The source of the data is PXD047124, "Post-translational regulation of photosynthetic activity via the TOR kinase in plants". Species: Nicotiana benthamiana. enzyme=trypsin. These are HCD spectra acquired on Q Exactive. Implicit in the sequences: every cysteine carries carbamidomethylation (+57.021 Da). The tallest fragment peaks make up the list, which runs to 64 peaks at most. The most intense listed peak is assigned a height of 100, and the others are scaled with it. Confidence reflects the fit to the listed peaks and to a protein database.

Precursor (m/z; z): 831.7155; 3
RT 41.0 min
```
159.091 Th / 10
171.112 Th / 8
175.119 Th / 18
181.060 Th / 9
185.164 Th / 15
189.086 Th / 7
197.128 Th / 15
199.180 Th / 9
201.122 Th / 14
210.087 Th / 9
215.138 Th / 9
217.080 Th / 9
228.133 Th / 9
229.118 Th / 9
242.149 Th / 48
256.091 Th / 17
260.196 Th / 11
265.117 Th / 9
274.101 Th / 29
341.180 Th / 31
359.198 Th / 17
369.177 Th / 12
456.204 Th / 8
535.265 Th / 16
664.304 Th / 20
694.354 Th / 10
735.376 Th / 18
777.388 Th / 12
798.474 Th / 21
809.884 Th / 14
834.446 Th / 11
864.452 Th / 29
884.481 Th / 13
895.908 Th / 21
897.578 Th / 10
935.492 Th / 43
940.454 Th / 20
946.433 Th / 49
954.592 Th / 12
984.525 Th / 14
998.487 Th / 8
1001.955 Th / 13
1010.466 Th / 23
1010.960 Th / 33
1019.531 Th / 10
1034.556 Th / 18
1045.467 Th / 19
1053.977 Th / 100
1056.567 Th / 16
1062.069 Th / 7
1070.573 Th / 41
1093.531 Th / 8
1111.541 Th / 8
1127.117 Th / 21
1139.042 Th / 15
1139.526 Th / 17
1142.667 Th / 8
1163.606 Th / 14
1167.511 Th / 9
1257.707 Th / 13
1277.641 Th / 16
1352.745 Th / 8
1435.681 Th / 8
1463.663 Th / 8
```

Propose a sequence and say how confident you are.
ESGISQTGDRPFYDYLESCLR
Conf.: near certain, 99%

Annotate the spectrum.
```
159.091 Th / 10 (?)
171.112 Th / 8 (?)
175.119 Th / 18 (y1+)
181.060 Th / 9 (?)
185.164 Th / 15 (?)
189.086 Th / 7 (a2+)
197.128 Th / 15 (?)
199.180 Th / 9 (?)
201.122 Th / 14 (?)
210.087 Th / 9 (?)
215.138 Th / 9 (?)
217.080 Th / 9 (b2+)
228.133 Th / 9 (?)
229.118 Th / 9 (?)
242.149 Th / 48 (?)
256.091 Th / 17 (b3-H2O+)
260.196 Th / 11 (?)
265.117 Th / 9 (?)
274.101 Th / 29 (b3+)
341.180 Th / 31 (?)
359.198 Th / 17 (?)
369.177 Th / 12 (b4-H2O+)
456.204 Th / 8 (b5-H2O+)
535.265 Th / 16 (y4+)
664.304 Th / 20 (y5+)
694.354 Th / 10 (?)
735.376 Th / 18 (?)
777.388 Th / 12 (y6+)
798.474 Th / 21 (?)
809.884 Th / 14 (y12++)
834.446 Th / 11 (?)
864.452 Th / 29 (?)
884.481 Th / 13 (?)
895.908 Th / 21 (y14++)
897.578 Th / 10 (?)
935.492 Th / 43 (?)
940.454 Th / 20 (y7+)
946.433 Th / 49 (y15++)
954.592 Th / 12 (?)
984.525 Th / 14 (?)
998.487 Th / 8 (?)
1001.955 Th / 13 (y16-NH3++)
1010.466 Th / 23 (y16++)
1010.960 Th / 33 (y16++ iso1)
1019.531 Th / 10 (?)
1034.556 Th / 18 (?)
1045.467 Th / 19 (y17-NH3++)
1053.977 Th / 100 (y17++)
1056.567 Th / 16 (?)
1062.069 Th / 7 (?)
1070.573 Th / 41 (?)
1093.531 Th / 8 (?)
1111.541 Th / 8 (?)
1127.117 Th / 21 (?)
1139.042 Th / 15 (y19++)
1139.526 Th / 17 (?)
1142.667 Th / 8 (?)
1163.606 Th / 14 (?)
1167.511 Th / 9 (?)
1257.707 Th / 13 (?)
1277.641 Th / 16 (?)
1352.745 Th / 8 (?)
1435.681 Th / 8 (?)
1463.663 Th / 8 (?)
```
Likely interfering peptide: AAVIGDTVGDPLKDTSGPSLNILIK (3+), giving b3+ 242.15, y2+ 260.20, y8+ 897.58, y9+ 954.59, y11+ 1142.67, y12+ 1257.71